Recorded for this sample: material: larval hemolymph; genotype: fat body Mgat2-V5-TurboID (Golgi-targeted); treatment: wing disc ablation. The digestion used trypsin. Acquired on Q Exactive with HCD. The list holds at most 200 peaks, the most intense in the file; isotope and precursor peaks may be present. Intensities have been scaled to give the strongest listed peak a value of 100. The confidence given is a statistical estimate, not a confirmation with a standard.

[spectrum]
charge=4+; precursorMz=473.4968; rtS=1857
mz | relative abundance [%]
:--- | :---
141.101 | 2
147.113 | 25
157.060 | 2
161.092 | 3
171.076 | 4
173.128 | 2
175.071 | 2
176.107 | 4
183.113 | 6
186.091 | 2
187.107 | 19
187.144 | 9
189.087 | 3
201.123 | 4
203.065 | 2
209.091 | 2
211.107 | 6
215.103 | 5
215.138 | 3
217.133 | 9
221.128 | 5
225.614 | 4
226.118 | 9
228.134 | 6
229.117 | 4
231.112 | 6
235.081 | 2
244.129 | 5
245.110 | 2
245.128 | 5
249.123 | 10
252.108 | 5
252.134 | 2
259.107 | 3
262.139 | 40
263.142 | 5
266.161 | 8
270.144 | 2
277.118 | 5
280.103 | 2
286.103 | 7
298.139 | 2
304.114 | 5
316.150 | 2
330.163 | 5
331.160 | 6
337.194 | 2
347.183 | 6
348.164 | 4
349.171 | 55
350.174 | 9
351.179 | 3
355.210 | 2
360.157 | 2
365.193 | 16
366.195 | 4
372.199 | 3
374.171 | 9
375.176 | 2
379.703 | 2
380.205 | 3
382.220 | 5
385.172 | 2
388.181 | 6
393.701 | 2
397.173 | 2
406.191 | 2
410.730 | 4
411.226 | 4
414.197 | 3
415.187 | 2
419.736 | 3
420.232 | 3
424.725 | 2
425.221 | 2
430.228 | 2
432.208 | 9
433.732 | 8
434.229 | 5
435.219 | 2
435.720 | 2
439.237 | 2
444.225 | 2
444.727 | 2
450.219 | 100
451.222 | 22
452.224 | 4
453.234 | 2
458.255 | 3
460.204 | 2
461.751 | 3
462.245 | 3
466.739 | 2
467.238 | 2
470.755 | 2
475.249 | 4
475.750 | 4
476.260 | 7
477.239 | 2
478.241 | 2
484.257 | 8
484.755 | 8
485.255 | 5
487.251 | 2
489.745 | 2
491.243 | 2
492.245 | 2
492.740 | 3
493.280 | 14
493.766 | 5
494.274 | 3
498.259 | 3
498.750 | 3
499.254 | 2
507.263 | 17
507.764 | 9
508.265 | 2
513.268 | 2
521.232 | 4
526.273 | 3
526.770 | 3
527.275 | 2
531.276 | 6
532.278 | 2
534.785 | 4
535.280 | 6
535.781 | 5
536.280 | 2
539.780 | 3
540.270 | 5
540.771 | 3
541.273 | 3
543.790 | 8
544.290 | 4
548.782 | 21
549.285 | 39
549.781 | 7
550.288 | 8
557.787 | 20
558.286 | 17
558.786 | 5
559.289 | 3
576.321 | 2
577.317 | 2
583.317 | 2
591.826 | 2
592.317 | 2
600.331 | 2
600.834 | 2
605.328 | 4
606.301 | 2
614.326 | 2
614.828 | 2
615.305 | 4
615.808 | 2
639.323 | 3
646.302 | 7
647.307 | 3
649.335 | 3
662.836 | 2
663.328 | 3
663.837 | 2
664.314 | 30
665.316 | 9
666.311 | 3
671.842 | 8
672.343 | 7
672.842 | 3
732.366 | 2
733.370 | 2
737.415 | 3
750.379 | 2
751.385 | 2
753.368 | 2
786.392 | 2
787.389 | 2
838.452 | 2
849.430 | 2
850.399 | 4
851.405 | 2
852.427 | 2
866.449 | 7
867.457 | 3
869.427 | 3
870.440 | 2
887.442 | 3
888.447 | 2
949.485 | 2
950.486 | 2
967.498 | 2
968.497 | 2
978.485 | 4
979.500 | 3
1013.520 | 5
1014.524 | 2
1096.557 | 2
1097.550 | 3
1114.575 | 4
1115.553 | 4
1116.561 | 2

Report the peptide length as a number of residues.
It contains 16 residues.

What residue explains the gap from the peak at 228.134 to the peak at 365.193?
The separation is 137.059, consistent with histidine (H) at residue mass 137.059.

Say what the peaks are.
147.113 y1 +K
262.139 y2 +D
349.171 y3 +S
450.219 y4 +T
225.614 y4²⁺
549.285 y5 +V
664.314 y6 +D
228.134 b2 +LN
365.193 b3 +H
737.415 b6 +KPF
866.449 b7 +E
433.732 b7²⁺
1013.520 b8 +F
507.263 b8²⁺
1114.575 b9 +T
557.787 b9²⁺
614.326 b10²⁺ +L
671.842 b11²⁺ +D
244.129 y2-H2O
245.110 y2-NH3
331.160 y3-H2O
432.208 y4-H2O
531.276 y5-H2O
646.302 y6-H2O
211.107 b2-NH3
347.183 b3-H2O
348.164 b3-NH3
476.260 b4-NH3
849.430 b7-NH3
424.725 b7-H2O²⁺
498.259 b8-H2O²⁺
498.750 b8-NH3²⁺
1096.557 b9-H2O
1097.550 b9-NH3
548.782 b9-H2O²⁺
605.328 b10-H2O²⁺
662.836 b11-H2O²⁺
663.328 b11-NH3²⁺
337.194 a3
838.452 a7
161.092 int(TS-CO)
171.076 int(TS-H2O)
173.128 int(VT-CO)
175.071 int(SD-CO)
183.113 int(VT-H2O)
187.107 int(DV-CO)
187.144 int(TL-CO)
189.087 int(TS)
201.123 int(VT)
203.065 int(SD)
215.103 int(DV)
215.138 int(TL)
217.133 int(PF-CO)
221.128 int(FT-CO)
229.117 int(LD)
231.112 int(FT-H2O)
245.128 int(PF)
249.123 int(FT)
252.108 int(NH)
259.107 int(FE-H2O)
266.161 int(HK)
277.118 int(FE)
286.103 int(TSD-H2O)
298.139 int(DVT-H2O)
304.114 int(TSD)
316.150 int(DVT)
330.163 int(TLD)
374.171 int(PFE)
380.205 int(NHK)
263.142 y2 13C
350.174 y3 13C
351.179 y3 13C2
366.195 b3 13C
375.176 int(PFE) 13C
434.229 b7²⁺ 13C
451.222 y4 13C
452.224 y4 13C2
499.254 b8-NH3²⁺ 13C
507.764 b8²⁺ 13C
508.265 b8²⁺ 13C2
532.278 y5-H2O 13C
550.288 y5 13C
558.286 b9²⁺ 13C
558.786 b9²⁺ 13C2
559.289 b9²⁺ 13C3
614.828 b10²⁺ 13C
647.307 y6-H2O 13C
665.316 y6 13C
672.343 b11²⁺ 13C
672.842 b11²⁺ 13C2
867.457 b7 13C
1014.524 b8 13C

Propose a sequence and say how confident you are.
  LNHKPFEFTLDVTSDK: 0.99